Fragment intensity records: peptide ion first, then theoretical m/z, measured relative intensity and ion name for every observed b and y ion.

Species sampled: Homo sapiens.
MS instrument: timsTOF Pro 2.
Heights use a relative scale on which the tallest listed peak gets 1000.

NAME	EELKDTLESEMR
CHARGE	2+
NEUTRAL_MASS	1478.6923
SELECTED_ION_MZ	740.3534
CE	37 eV
{865.41, 1000} = y7
{1108.53, 740} = y9
{764.36, 660} = y6
{522.23, 560} = y4
{980.44, 430} = y8
{651.28, 250} = y5
//

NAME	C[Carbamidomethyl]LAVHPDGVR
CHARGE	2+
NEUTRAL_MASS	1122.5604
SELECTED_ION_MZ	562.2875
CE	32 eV
{446.24, 1000} = y4
{680.35, 962} = y6
{345.16, 883} = b3
{331.21, 558} = y3
{444.23, 379} = b4
{543.29, 308} = y5
{949.46, 304} = b9
{850.45, 283} = y8
{779.42, 242} = y7
//

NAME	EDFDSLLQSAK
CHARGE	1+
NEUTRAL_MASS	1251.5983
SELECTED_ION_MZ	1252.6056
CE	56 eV
{746.44, 1000} = y7
{594.20, 945} = b5
{245.08, 771} = b2
{546.32, 708} = y5
{861.47, 677} = y8
{707.29, 662} = b6
{1008.54, 653} = y9
{820.37, 646} = b7
{433.24, 599} = y4
//